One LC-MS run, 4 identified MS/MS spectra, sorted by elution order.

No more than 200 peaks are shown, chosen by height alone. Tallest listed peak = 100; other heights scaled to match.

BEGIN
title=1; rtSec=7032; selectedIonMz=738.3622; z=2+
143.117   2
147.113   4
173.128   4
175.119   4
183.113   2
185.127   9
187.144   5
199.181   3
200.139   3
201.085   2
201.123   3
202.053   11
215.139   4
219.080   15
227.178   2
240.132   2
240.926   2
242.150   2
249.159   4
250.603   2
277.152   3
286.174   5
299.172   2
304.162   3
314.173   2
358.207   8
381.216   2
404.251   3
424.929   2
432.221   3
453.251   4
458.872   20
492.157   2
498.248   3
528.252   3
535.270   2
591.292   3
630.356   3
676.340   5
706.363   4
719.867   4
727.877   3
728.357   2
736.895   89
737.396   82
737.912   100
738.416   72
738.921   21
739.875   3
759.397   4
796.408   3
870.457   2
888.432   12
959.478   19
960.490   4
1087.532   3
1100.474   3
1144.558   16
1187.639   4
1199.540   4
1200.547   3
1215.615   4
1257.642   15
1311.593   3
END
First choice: AM(ox)LGQAEEVVQER (0.99)
Monoisotopic mass: 1474.7086 Da; Error: +0.8 ppm; Share of listed intensity explained: 17%; Source protein: T-complex protein 1 subunit alpha (TCP1, P17987); Residues: 343-355; Measured neutral mass: 1474.710 Da
Fragment assignments: 175.119 is y1; 219.080 is b2; 299.172 is int. LGQ; 304.162 is y2; 432.221 is y3; 535.270 is y9-H2O 2+; 630.356 is y5; 706.363 is p-CH4SO 2+; 759.397 is y6; 888.432 is y7; 959.478 is y8; 960.490 is y8 13C; 1087.532 is y9; 1144.558 is y10; 1257.642 is y11

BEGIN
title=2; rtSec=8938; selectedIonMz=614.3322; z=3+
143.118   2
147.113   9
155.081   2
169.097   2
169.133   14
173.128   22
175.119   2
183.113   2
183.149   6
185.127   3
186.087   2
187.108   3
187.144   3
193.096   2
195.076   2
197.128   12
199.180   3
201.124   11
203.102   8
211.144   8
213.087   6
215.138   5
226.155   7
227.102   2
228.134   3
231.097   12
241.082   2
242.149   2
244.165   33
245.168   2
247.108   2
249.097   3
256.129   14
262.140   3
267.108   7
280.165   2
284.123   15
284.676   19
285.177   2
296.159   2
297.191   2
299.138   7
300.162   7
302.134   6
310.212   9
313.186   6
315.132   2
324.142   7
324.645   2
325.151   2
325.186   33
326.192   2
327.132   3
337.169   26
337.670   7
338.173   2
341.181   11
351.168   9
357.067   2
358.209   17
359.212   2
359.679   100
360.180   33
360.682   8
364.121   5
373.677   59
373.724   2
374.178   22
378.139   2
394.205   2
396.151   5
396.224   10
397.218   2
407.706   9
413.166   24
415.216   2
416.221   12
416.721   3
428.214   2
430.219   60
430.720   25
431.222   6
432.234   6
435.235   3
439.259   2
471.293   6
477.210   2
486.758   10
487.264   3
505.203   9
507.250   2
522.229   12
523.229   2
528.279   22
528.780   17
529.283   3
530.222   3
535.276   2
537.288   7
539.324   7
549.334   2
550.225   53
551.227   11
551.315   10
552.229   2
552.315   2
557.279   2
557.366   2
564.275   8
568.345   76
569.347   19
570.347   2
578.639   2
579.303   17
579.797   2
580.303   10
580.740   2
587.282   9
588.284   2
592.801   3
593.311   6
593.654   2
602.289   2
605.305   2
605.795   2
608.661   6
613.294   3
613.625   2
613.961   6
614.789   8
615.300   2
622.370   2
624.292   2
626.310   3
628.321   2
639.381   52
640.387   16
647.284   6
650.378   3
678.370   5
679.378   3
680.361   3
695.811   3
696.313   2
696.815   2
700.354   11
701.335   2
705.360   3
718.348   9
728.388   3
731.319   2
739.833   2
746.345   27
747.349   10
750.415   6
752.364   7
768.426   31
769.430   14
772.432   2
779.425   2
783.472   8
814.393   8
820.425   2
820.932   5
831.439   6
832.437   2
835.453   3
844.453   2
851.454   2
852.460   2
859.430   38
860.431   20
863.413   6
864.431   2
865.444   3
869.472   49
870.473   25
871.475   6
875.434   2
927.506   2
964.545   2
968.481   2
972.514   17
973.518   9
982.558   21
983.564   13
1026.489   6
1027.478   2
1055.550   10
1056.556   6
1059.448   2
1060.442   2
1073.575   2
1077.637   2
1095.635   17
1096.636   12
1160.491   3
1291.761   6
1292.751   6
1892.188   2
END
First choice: (carb)-PEEHPILLTEAPLNPK (0.99)
Monoisotopic mass: 1839.9731 Da; Error: +0.9 ppm; Share of listed intensity explained: 58%; Measured neutral mass: 1839.975 Da
Fragment assignments: 147.113 is y1; 169.097 is int. AP; 183.149 is int. PI-CO; 187.144 is int. LT-CO; 197.128 is int. LT-H2O; 203.102 is int. TE-CO; 211.144 is int. PI; 213.087 is int. TE-H2O; 215.138 is int. LT; 226.155 is y2-H2O; 228.134 is int. LN; 231.097 is int. TE; 244.165 is y2; 245.168 is y2 13C; 249.097 is int. EH-H2O; 267.108 is int. EH; 284.123 is int. TEA-H2O; 284.676 is y5 2+; 285.177 is y5 2+ 13C; 302.134 is int. TEA; 325.186 is int. PLN; 326.192 is int. PLN 13C; 341.181 is y3-NH3; 358.209 is y3; 359.212 is y3 13C; 373.677 is b6 2+; 374.178 is b6 2+ 13C; 378.139 is int. EEH-H2O; 396.151 is int. EEH; 396.224 is int. APLN; 415.216 is int. LTEA; 430.219 is b7 2+; 430.720 is b7 2+ 13C; 431.222 is b7 2+ 13C2; 435.235 is y8 2+; 471.293 is y4; 486.758 is b8 2+; 487.264 is b8 2+ 13C; 528.279 is b9-H2O 2+; 528.780 is b9-H2O 2+ 13C; 529.283 is b9-H2O 2+ 13C2; 537.288 is b9 2+; 551.315 is y5-NH3; 552.315 is y5-NH3 13C; 568.345 is y5; 569.347 is y5 13C; 570.347 is y5 13C2; 592.801 is b10-H2O 2+; 608.661 is p-NH3 3+; 628.321 is b11-H2O 2+; 639.381 is y6; 640.387 is y6 13C; 718.348 is a6; 746.345 is b6; 747.349 is b6 13C; 750.415 is y7-H2O; 768.426 is y7; 769.430 is y7 13C; 831.439 is a7; 832.437 is a7 13C; 851.454 is y8-H2O; 859.430 is b7; 860.431 is b7 13C; 869.472 is y8; 870.473 is y8 13C; 871.475 is y8 13C2; 964.545 is y9-H2O; 972.514 is b8; 973.518 is b8 13C; 982.558 is y9; 983.564 is y9 13C; 1055.550 is b9-H2O; 1056.556 is b9-H2O 13C; 1077.637 is y10-H2O; 1095.635 is y10; 1096.636 is y10 13C

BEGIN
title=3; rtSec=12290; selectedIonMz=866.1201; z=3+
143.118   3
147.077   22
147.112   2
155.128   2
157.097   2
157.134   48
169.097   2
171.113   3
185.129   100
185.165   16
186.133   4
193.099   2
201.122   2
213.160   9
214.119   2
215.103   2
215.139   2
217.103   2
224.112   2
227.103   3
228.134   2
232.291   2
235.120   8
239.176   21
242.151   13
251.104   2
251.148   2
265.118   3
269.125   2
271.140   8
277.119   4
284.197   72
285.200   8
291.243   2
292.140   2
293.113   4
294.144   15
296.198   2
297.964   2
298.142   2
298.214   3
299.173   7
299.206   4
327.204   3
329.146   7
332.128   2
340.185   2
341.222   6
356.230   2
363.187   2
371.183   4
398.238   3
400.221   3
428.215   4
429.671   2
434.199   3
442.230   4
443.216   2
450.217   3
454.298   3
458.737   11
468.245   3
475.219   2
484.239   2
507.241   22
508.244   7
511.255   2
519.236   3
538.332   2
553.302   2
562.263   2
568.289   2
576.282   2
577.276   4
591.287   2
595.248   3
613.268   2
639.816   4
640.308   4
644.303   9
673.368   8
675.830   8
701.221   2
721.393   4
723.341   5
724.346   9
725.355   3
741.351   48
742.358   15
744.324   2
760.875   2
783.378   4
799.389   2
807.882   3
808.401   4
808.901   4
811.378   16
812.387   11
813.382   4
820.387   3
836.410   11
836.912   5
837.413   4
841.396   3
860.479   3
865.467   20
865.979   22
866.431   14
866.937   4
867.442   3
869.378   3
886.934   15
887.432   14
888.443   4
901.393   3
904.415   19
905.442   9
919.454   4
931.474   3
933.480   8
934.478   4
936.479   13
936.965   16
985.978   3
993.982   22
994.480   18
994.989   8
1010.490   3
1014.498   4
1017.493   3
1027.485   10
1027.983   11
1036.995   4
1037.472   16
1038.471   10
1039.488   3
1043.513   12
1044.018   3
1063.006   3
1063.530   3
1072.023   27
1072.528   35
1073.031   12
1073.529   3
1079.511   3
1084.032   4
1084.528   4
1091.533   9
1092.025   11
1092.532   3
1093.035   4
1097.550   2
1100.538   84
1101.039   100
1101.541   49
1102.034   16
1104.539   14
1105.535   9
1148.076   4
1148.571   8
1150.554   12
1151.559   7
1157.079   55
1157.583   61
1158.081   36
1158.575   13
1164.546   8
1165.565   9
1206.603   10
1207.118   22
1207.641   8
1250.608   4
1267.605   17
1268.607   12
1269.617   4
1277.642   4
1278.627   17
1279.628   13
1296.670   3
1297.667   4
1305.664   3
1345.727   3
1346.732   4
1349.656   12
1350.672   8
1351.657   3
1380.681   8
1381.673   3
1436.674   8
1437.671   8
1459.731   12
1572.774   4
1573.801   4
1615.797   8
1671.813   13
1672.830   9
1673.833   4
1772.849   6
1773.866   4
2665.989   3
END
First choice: ALVLGGVDVTGPHLYSIYPHGSTDK (0.99)
Monoisotopic mass: 2595.3333 Da; Error: +2.0 ppm; Share of listed intensity explained: 63%; Source protein: Proteasome subunit beta type-7 (PSMB7, Q99436); Residues: 140-164; Measured neutral mass: 2595.338 Da
Fragment assignments: 143.118 is int. LG-CO; 147.112 is y1; 157.097 is int. GV; 157.134 is a2; 171.113 is int. LG; 185.129 is b2; 185.165 is int. LV-CO; 186.133 is b2 13C; 201.122 is int. VT; 213.160 is int. LV; 214.119 is int. GGV; 215.103 is int. VD; 217.103 is y4-NH3 2+; 228.134 is int. LGG; 235.120 is int. PH; 251.104 is int. YS; 284.197 is b3; 285.200 is b3 13C; 292.140 is int. GPH; 327.204 is int. VLGG; 329.146 is int. GGVD; 363.187 is y3; 371.183 is y7 2+; 450.217 is y4; 454.298 is b5; 507.241 is y5; 508.244 is y5 13C; 595.248 is int. PHGSTD; 644.303 is y6; 723.341 is y7-H2O; 741.351 is y7; 742.358 is y7 13C; 799.389 is y14-NH3 2+; 836.410 is y15 2+; 836.912 is y15 2+ 13C; 837.413 is y15 2+ 13C2; 886.934 is y16 2+; 887.432 is y16 2+ 13C; 904.415 is y8; 936.479 is y17 2+; 993.982 is y18 2+; 994.480 is y18 2+ 13C; 994.989 is y18 2+ 13C2; 1017.493 is y9; 1043.513 is y19 2+; 1044.018 is y19 2+ 13C; 1063.006 is y20-H2O 2+; 1063.530 is y20-NH3 2+; 1072.023 is y20 2+; 1072.528 is y20 2+ 13C; 1073.031 is y20 2+ 13C2; 1073.529 is y20 2+ 13C3; 1091.533 is y21-H2O 2+; 1100.538 is y21 2+; 1101.039 is y21 2+ 13C; 1101.541 is y21 2+ 13C2; 1102.034 is y21 2+ 13C3; 1104.539 is y10; 1105.535 is y10 13C; 1148.076 is y22-H2O 2+; 1148.571 is y22-NH3 2+; 1157.079 is y22 2+; 1157.583 is y22 2+ 13C; 1158.081 is y22 2+ 13C2; 1158.575 is y22 2+ 13C3; 1206.603 is y23 2+; 1267.605 is y11; 1268.607 is y11 13C; 1269.617 is y11 13C2; 1380.681 is y12; 1381.673 is y12 13C; 1671.813 is y15; 1672.830 is y15 13C; 1673.833 is y15 13C2; 1772.849 is y16; 1773.866 is y16 13C

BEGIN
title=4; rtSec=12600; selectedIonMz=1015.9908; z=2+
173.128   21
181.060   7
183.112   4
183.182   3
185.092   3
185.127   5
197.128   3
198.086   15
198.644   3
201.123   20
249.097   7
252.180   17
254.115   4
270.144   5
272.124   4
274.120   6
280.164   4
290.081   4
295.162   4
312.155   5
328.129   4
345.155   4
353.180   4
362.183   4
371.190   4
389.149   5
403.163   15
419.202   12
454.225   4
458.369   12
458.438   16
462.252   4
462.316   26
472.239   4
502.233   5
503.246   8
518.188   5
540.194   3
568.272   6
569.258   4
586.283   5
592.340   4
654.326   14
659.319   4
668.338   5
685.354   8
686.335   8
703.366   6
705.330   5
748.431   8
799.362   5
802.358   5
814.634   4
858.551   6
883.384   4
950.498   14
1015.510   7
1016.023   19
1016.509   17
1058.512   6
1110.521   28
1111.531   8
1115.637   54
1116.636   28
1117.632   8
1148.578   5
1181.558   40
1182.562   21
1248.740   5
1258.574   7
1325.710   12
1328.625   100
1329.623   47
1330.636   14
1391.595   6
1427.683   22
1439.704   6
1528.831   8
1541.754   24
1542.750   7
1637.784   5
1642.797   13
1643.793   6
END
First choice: SLSTTNVFAC(cam)SDRPTVIY (0.90)
Monoisotopic mass: 2029.9779 Da; Error: -5.3 ppm; Share of listed intensity explained: 49%; Source protein: DNA damage-binding protein 1 (DDB1, Q16531); Residues: 643-660; Measured neutral mass: 2029.967 Da
Fragment assignments: 173.128 is a2; 183.112 is b2-H2O; 201.123 is b2; 270.144 is b3-H2O; 295.162 is y2; 371.190 is b4-H2O; 472.239 is b5-H2O; 586.283 is b6-H2O; 592.340 is y5; 685.354 is b7-H2O; 686.335 is b7-NH3; 703.366 is b7; 748.431 is y6; 950.498 is y8; 1110.521 is y9; 1111.531 is y9 13C; 1181.558 is y10; 1182.562 is y10 13C; 1328.625 is y11; 1329.623 is y11 13C; 1330.636 is y11 13C2; 1427.683 is y12; 1541.754 is y13; 1542.750 is y13 13C; 1637.784 is b15; 1642.797 is y14; 1643.793 is y14 13C

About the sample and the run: Sample from Homo sapiens. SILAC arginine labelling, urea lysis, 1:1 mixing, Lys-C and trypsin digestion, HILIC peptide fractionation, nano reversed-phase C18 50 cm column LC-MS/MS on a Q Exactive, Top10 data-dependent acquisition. Sample conditions: strain: U2OS; material: whole cell lysate; method: SILAC (light vs heavy arginine), Q Exactive Top10 DDA. The spectra were recorded with HCD fragmentation.